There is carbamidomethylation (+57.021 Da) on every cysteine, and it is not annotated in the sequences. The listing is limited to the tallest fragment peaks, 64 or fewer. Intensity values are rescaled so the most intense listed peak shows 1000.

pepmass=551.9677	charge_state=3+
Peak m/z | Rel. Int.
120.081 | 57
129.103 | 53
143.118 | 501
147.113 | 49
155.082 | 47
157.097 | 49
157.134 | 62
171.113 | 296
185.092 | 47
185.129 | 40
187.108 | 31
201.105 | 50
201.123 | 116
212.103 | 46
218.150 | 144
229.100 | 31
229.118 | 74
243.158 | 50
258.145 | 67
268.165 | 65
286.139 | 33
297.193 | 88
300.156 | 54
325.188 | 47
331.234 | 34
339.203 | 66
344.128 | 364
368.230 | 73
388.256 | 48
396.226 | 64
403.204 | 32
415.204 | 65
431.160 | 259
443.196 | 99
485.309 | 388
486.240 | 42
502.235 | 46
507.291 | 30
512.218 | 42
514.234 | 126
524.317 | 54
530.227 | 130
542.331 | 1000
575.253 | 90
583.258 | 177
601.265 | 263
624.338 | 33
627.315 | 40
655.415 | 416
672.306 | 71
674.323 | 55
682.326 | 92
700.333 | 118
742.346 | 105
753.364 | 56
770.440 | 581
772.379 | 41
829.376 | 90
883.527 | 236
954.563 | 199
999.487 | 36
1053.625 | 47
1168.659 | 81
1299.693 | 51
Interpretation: AVSPMDVALDIGPGLAK
Estimated confidence: very high
Alternative assignments: -
Elemental formula: C73H124N18O23S | Theoretical neutral mass: 1652.8807 Da | Share of listed intensity explained: 86% | Order not shown by the fragments: A1-V2
Fragment assignments:
- y1, 147.113
- y2, 218.150
- y3, 331.234
- y4, 388.256
- y5, 485.309
- y5++, 243.158
- y6, 542.331
- y7, 655.415
- y8, 770.440
- y9, 883.527
- y10, 954.563
- y11, 1053.625
- y12, 1168.659
- y13, 1299.693
- b2, 171.113
- b3, 258.145
- b5, 486.240
- b6, 601.265
- b7, 700.333
- b10, 999.487
- y1-H2O, 129.103
- y2-NH3, 201.123
- b6-H2O, 583.258
- b7-H2O, 682.326
- b8-H2O, 753.364
- a2, 143.118
- internal GP, 155.082
- internal SP-CO, 157.097
- internal AL-CO, 157.134
- internal SP, 185.092
- internal AL, 185.129
- internal VS, 187.108
- internal PM-CO, 201.105
- internal GPG, 212.103
- internal PM, 229.100
- internal LD, 229.118
- internal IGP, 268.165
- internal DVA, 286.139
- internal ALD, 300.156
- internal IGPG, 325.188
- internal PGLA, 339.203
- internal PMD, 344.128
- internal VSPM, 415.204
- internal SPMD, 431.160
- internal PMDV, 443.196
- internal PMDVA, 514.234
- internal PMDVAL, 627.315

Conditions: Taxon: Enterobacter cloacae. The sample: strain: ATCC 23355; material: cell lysate; extract: streptavidin enrichment of click-labelled proteins. The proteins underwent trypsin digestion. Note that the instrument was Q Exactive Plus. Peaks come from MaxQuant's processed lists, in which most multiply charged fragments are given as 1+.